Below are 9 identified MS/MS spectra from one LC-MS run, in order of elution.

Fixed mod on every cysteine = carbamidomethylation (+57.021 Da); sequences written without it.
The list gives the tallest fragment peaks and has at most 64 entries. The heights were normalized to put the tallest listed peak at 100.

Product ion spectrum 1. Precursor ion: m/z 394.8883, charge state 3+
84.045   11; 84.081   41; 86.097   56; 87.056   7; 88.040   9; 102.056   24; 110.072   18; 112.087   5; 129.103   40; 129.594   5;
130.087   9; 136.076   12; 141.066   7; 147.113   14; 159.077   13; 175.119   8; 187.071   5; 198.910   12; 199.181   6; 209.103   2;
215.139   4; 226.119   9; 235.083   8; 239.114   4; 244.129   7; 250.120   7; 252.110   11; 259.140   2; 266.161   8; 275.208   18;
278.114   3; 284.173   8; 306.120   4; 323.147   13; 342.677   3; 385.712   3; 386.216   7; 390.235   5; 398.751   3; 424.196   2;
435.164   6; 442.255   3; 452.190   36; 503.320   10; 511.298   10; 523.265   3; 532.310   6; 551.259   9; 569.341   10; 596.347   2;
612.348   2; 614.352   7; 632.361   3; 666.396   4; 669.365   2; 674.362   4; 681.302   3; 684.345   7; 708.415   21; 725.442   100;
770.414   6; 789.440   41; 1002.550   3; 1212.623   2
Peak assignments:
86.097,imm(L/I)
84.081,imm(K-NH3)
129.103,y1-H2O
102.056,imm(E)
110.072,imm(H)
275.208,y2
147.113,y1
159.077,a2
84.045,imm(E-H2O)
130.087,y1-NH3
770.414,y7
532.310,y5
129.594,y2-NH3^2+
187.071,b2
442.255,y8^2+
385.712,y7^2+
669.365,y6
ID: GEIITHAEGKK, probability 0.99
Calculated mass: 1181.6404 Da; Cleavages seen: 7 of 10; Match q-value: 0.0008; Measured neutral mass: 1181.643 Da; Residues whose order the peaks leave open: G1-E2, A7-G9
Likely co-fragmented peptide: NHAEVELDKK, 3+, precursor 394.88. Ions: b2 252.110, b3 323.147, y3 390.235, b4 452.190, y4 503.320, b5 551.259, y5 632.361

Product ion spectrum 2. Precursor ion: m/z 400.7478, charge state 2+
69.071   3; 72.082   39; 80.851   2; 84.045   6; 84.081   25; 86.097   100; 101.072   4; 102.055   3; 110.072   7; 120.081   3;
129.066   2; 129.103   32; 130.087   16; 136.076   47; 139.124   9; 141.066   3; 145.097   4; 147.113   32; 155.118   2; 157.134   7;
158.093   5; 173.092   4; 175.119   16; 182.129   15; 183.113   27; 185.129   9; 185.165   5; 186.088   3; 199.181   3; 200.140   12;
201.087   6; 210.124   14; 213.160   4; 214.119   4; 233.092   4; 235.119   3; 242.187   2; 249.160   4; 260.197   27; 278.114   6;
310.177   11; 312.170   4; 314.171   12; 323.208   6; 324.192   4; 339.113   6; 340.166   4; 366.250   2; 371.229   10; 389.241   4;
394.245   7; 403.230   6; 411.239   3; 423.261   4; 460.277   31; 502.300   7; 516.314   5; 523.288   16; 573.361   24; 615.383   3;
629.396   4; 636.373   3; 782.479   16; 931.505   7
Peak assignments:
86.097,imm(L/I)
72.082,imm(V)
147.113,y1
129.103,y1-H2O
460.277,y4
260.197,y2
84.081,imm(K-NH3)
573.361,y5
523.288,b5-H2O
130.087,y1-NH3
210.124,b2-H2O
314.171,internal IAE
200.140,a2
371.229,y3-H2O
185.129,internal IA
157.134,internal IA-CO
394.245,b4-H2O
201.087,internal AE
84.045,imm(E-H2O)
323.208,b3-H2O
185.165,internal VI-CO
389.241,y3
324.192,b3-NH3
101.072,a1
173.092,internal AE-CO
213.160,internal VI
636.373,b6-H2O
102.055,imm(E)
242.187,y2-H2O
ID: QVIAELK, probability 0.99
Calculated mass: 799.4804 Da; Cleavages seen: 5 of 6; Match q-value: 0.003; Measured neutral mass: 799.481 Da; Residues whose order the peaks leave open: Q1-V2

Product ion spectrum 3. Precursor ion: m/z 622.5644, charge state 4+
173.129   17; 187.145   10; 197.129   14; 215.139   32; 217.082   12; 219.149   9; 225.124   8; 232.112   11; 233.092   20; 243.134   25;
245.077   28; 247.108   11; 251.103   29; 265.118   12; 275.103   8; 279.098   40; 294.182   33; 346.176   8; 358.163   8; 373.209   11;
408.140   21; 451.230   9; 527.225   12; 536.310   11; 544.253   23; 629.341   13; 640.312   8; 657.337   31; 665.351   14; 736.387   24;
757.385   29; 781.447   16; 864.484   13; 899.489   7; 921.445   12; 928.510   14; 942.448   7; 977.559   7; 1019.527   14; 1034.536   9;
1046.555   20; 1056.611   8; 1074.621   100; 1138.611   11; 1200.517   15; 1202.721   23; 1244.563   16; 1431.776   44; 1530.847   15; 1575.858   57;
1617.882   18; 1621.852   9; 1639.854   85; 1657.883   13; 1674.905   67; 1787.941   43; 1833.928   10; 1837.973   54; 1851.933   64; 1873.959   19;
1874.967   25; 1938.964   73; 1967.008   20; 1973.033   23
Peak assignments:
1074.621,y9
1674.905,y15
1837.973,y16
1431.776,y12
279.098,b2
294.182,y2
251.103,a2
736.387,y6
1202.721,y10
408.140,b3
1967.008,y17
1617.882,y14
1530.847,y13
665.351,y5
864.484,y7
1657.883,y15-NH3
536.310,y4
1056.611,y9-H2O
358.163,internal DEL
977.559,y8
ID: YDELEYGSVNDKPLKAELEFK, probability 0.99
Calculated mass: 2486.2217 Da; Cleavages seen: 16 of 20; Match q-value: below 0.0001; Measured neutral mass: 2486.228 Da; Residues whose order the peaks leave open: Y1-D2, N10-D11, L18-E19, F20-K21

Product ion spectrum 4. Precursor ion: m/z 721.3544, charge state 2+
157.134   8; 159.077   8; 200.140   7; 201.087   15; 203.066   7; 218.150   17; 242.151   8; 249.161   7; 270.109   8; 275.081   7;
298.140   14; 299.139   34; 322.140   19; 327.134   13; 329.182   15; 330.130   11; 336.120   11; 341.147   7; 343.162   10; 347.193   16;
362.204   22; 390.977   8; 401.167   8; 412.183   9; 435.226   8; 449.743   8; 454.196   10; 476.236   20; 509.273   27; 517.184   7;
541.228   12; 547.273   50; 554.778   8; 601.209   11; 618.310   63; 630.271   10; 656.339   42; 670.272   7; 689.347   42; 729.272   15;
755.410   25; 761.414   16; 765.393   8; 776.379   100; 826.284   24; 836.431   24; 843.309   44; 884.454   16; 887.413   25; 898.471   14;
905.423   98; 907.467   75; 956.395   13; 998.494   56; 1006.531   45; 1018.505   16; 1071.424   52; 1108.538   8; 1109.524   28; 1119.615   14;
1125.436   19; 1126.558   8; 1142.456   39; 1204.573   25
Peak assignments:
998.494,y8
656.339,y5
1109.524,y9-NH3
509.273,y4
755.410,y6
362.204,y3
884.454,y7
298.140,b3-H2O
541.228,b5-NH3
1126.558,y9
1108.538,y9-H2O
554.778,y9-H2O^2+
670.272,b6-NH3
203.066,b2
ID: DSLQNEVFFSQK, probability 0.99
Calculated mass: 1440.6885 Da; Cleavages seen: 8 of 11; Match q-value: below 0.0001; Measured neutral mass: 1440.694 Da; Residues whose order the peaks leave open: D1-S2, S10-K12
Likely co-fragmented peptide: YYGGCQNIDAIESAAAEEAK, 3+, precursor 720.66. Ions: y2 218.150, b2 327.134, y3 347.193, y4 476.236, y5 547.273, b5 601.209, y6 618.310, y7 689.347, b6 729.272, y8 776.379, b7 843.309, y9 905.423, b8 956.395, y10 1018.505, b9 1071.424, b10 1142.456, y12 1204.573

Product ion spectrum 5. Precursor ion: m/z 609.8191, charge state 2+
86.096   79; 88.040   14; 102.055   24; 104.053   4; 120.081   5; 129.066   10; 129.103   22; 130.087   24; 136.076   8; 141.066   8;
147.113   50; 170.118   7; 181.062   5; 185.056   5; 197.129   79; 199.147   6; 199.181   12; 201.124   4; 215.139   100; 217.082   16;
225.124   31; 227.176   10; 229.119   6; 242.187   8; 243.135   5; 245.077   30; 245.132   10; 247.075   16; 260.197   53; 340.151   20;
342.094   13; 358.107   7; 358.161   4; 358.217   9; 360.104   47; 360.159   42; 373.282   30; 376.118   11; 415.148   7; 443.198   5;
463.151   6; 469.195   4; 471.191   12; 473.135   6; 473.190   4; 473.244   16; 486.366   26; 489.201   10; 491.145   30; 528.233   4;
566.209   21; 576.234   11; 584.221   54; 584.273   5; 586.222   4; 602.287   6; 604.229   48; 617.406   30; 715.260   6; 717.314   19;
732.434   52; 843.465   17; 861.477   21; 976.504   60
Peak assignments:
215.139,a2
86.096,imm(L/I)
976.504,y8
584.221,b5-H2O
260.197,y2
732.434,y6
147.113,y1
360.104,internal DED
360.159,internal DML
225.124,b2-H2O
245.077,internal DE
617.406,y5
491.145,internal DEDM
373.282,y3
486.366,y4
102.055,a1
130.087,y1-NH3
129.103,y1-H2O
861.477,y7
340.151,b3-H2O
843.465,y7-H2O
217.082,internal DE-CO
473.244,internal DMLI
247.075,internal DM
88.040,imm(D)
342.094,internal DED-H2O
199.181,internal LI-CO
376.118,internal EDM
245.132,internal ML
489.201,internal EDML
227.176,internal LI
358.217,internal MLI
242.187,y2-H2O
358.107,internal EDM-H2O
229.119,internal LD
715.260,b6-H2O
243.135,b2
469.195,b4-H2O
201.124,internal LD-CO
358.161,b3
473.190,internal LDED
104.053,imm(M)
ID: ELDEDMLIIK, probability 0.99
Calculated mass: 1217.6213 Da; Cleavages seen: 8 of 9; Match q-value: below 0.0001; Measured neutral mass: 1217.624 Da; Residues whose order the peaks leave open: E1-L2

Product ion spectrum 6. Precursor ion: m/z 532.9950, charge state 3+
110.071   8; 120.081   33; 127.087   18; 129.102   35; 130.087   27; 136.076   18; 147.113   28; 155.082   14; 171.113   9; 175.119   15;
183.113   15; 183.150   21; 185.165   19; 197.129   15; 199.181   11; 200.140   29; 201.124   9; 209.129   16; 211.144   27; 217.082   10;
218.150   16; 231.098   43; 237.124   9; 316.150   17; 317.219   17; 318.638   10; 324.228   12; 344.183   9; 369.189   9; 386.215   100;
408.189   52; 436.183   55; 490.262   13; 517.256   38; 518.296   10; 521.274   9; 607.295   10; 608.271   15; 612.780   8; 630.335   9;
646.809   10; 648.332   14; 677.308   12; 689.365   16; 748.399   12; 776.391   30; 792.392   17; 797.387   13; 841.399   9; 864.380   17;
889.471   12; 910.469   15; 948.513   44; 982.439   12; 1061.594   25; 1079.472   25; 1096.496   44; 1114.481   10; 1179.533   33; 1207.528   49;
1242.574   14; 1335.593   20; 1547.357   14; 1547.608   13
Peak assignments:
948.513,y8
129.102,y1-H2O
147.113,y1
130.087,y1-NH3
1061.594,y9
185.165,a2
209.129,y3^2+
748.399,y6
ID: VIPLIISLTTENRK, probability 0.90
Calculated mass: 1595.9610 Da; Cleavages seen: 5 of 13; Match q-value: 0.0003; Measured neutral mass: 1595.963 Da; Residues whose order the peaks leave open: V1-I5, S7-L8, T9-E11, N12-R13
Likely co-fragmented peptide: VAELQGILGASATVDR, 3+, precursor 533.96. Ions: b2 171.113, y1 175.119, y4 490.262, y6 648.332, y8 776.391, y9 889.471

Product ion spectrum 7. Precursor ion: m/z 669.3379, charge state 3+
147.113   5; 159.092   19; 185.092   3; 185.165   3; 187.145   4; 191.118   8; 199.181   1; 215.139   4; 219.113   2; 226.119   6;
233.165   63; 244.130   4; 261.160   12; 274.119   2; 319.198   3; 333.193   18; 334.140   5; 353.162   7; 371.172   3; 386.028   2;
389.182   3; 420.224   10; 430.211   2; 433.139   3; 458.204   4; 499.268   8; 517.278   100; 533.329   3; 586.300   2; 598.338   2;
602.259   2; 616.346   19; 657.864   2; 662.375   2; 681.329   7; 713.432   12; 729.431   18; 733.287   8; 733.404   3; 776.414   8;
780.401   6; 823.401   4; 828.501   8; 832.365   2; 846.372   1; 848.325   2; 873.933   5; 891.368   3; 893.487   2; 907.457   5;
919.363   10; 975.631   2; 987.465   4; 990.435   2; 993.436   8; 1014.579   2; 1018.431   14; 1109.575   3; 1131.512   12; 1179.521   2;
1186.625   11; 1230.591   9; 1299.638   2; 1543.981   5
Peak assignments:
1230.591,b10
776.414,y7
191.118,a2
334.140,b3
907.457,y8
147.113,y1
823.401,b7
319.198,y3
533.329,y5
662.375,y6
219.113,b2
ID: AFDVFKDYIMNETLATK, probability 0.90
Calculated mass: 2004.9867 Da; Cleavages seen: 9 of 16; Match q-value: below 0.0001; Measured neutral mass: 2004.992 Da; Residues whose order the peaks leave open: A1-F2, V4-D7, Y8-I9, T13-L14, A15-T16

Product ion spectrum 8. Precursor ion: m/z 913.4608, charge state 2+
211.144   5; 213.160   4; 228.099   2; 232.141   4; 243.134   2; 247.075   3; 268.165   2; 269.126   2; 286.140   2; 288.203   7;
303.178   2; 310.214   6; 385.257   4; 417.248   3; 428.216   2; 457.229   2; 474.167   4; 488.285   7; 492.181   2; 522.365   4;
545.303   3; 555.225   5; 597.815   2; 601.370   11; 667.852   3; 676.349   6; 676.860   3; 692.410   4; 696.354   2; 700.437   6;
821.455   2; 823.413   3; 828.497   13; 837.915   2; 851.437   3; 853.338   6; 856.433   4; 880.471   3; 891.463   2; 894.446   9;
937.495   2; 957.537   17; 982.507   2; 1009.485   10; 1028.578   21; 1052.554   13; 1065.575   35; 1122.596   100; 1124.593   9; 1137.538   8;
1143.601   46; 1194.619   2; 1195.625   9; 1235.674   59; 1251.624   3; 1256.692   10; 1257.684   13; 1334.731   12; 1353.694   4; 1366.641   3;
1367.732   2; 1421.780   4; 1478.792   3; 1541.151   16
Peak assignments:
1122.596,y10
1235.674,y11
1065.575,y9
232.141,y2
1421.780,y13
213.160,internal VL
474.167,b5-H2O
692.410,y6
1478.792,y14
247.075,b2
821.455,y7
492.181,b5
ID: DMTGSVLGPFEAYLIGR, probability 0.98
Calculated mass: 1824.9080 Da; Cleavages seen: 10 of 16; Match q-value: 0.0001; Measured neutral mass: 1824.907 Da; Residues whose order the peaks leave open: D1-M2, P9-F10, A12-I15, G16-R17
Likely co-fragmented peptide: APVAGSIHFTAAAGTQIDAEQVLAEIR, 3+, precursor 912.82. Ions: b3 268.165, y2 288.203, y3 417.248, y4 488.285, y5 601.370, y6 700.437, y7 828.497, b9 880.471, y8 957.537, y9 1028.578, b11 1052.554, y10 1143.601, y11 1256.692

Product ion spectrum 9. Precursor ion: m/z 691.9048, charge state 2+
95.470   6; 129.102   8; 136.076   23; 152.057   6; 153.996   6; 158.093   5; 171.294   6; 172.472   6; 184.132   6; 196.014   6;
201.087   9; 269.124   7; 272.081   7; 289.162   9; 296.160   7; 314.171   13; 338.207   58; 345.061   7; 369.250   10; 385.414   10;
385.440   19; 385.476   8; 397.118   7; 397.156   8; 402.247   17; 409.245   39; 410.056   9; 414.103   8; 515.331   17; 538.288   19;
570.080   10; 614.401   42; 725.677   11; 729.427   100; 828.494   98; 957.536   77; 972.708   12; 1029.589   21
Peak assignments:
729.427,y7
828.494,y8
957.536,y9
338.207,b3-NH3
614.401,y6
409.245,b4-NH3
538.288,b5-NH3
402.247,y4
515.331,y5
314.171,internal LAE
289.162,y3
201.087,internal AE
296.160,internal LAE-H2O
158.093,y1-NH3
ID: QLLAEVDVLLGGR, probability 0.99
Calculated mass: 1381.7929 Da; Cleavages seen: 7 of 12; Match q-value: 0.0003; Measured neutral mass: 1381.795 Da; Residues whose order the peaks leave open: Q1-A4, G11-R13

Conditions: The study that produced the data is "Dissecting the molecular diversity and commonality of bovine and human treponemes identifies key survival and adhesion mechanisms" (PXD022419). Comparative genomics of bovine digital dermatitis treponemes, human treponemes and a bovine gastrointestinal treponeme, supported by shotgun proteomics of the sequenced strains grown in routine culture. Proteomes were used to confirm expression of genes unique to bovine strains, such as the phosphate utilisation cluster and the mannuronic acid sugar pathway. The sample: organism: Treponema phagedenis; material: cell pellet. Proteolysis: trypsin. Note that the instrument was Q Exactive.